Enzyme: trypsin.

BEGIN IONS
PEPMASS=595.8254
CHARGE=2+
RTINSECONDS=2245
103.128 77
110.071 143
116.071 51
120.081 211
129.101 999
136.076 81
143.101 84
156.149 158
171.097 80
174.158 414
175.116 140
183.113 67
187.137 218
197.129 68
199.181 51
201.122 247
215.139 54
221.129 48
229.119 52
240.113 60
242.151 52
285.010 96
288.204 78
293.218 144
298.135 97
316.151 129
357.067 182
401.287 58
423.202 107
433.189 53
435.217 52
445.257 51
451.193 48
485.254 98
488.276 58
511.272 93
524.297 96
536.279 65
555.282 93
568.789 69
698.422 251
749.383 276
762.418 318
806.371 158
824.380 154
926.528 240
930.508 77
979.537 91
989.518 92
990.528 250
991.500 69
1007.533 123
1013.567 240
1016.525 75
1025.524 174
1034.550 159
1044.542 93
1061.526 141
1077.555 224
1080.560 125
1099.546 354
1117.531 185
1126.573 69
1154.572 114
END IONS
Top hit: LSDIDM[Oxidation]VIIR
Probability: 99%
Chemical formula: C51H91N13O17S
Monoisotopic mass: 1189.6377 Da
Mass error: -1.2 ppm
Backbone bonds with an ion: 7 of 9
Neutral mass: 1189.636 Da
Residues whose order the peaks leave open: D5-V7
Assignments:
- 175.116: y1 +R
- 288.204: y2 +I
- 401.287: y3 +I
- 762.418: y6 +DM[Oxidation]V
- 990.528: y8 +DI
- 1077.555: y9 +S
- 201.122: b2 +LS
- 316.151: b3 +D
- 1016.525: b9
- 698.422: y6-CH4SO
- 926.528: y8-CH4SO
- 1013.567: y9-CH4SO
- 183.113: b2-H2O
- 298.135: b3-H2O